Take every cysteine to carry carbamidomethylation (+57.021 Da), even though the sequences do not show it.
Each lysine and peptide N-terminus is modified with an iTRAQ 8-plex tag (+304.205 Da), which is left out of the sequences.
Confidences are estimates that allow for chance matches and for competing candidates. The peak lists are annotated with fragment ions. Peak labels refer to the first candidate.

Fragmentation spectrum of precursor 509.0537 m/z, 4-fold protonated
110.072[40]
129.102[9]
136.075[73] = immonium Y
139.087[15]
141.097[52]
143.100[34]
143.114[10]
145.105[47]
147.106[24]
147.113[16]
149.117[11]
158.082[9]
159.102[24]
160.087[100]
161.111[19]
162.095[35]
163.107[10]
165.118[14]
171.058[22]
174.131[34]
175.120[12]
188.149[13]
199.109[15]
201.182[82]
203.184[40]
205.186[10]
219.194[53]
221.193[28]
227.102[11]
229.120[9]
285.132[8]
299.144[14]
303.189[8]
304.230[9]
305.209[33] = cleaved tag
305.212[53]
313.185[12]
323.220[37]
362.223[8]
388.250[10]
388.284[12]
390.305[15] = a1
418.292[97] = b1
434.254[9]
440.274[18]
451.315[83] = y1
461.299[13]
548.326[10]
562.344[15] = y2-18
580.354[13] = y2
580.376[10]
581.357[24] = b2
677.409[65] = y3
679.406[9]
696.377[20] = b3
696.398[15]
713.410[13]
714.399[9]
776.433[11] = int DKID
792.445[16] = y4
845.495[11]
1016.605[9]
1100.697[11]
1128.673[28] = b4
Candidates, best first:
#1 LYDKIDPEK (confidence 99%)
PTMs: only the fixed ones
Formula: C72[13C]21H153N20[15N]3O26
Bond coverage: 8 of 8
Taxon: Mus musculus
Stretches of unproven order: none

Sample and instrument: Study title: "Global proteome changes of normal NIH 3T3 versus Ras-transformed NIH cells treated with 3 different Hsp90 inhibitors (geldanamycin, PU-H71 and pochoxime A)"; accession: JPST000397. Biological source: Mus musculus. Recorded for this sample: material: cultured fibroblast cells; time: 24 h treatment; medium: DMEM with 10% fetal bovine serum; mixed in run: normal NIH-3T3 and Ras-transformed NIH-3T3 cells treated with vehicle (DMSO), geldanamycin, PU-H71 or pochoxime A. Digest: trypsin. Instrument used: TripleTOF 5600.